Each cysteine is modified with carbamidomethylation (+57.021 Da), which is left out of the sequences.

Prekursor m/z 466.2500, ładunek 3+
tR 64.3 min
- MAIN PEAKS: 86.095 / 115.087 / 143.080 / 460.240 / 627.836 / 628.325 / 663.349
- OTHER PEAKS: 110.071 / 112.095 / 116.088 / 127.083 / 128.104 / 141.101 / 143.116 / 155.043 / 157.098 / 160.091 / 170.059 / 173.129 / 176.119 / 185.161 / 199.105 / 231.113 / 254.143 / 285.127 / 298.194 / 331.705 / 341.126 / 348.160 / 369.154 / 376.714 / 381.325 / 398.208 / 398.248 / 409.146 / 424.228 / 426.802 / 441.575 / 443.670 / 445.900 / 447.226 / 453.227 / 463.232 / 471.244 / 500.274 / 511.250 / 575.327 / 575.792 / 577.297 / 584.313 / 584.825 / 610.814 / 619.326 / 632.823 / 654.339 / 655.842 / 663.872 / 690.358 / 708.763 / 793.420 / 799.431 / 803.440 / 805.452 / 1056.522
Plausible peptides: {"AASLNHLDIWTR": 0.99}
Modifications: none; Precursor error: +1.6 ppm; Share of listed intensity explained: 45%; Backbone bonds with an ion: 6 of 11; Protein match: Alcohol dehydrogenase (yfmJ1, I3R7Y3); Protein's organism: Haloferax mediterranei; Residues the ladder does not order: L4-H6, I9-R12
Peak labels: 575.327 (y4+), 690.358 (y5+), 803.440 (y6+), 584.313 (y9++), 627.836 (y10++), 663.349 (y11++), 143.080 (b2+), 619.326 (y10-NH3++), 654.339 (y11-H2O++), 115.087 (a2+), 460.240 (parent-H2O+++), 86.095 (imm(L/I)), 110.071 (imm(H))

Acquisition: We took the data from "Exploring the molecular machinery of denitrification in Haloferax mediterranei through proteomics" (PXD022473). Biological source: Haloferax mediterranei ATCC 33500. Sample details: strain: R-4 (ATCC 33500); material: membrane fraction (detergent micelles); genotype: wild type; treatment: anaerobic with 50 mM nitrate (denitrifying); time: 6 days anaerobic incubation; medium: 20% salt water with 0.5% yeast extract; extract: Triton X-100 solubilised membrane proteins; method: reversed-phase peptide LC, positive ESI QTOF, Auto MS/MS. The enzyme used for digestion was trypsin. Peptides were fragmented with CID.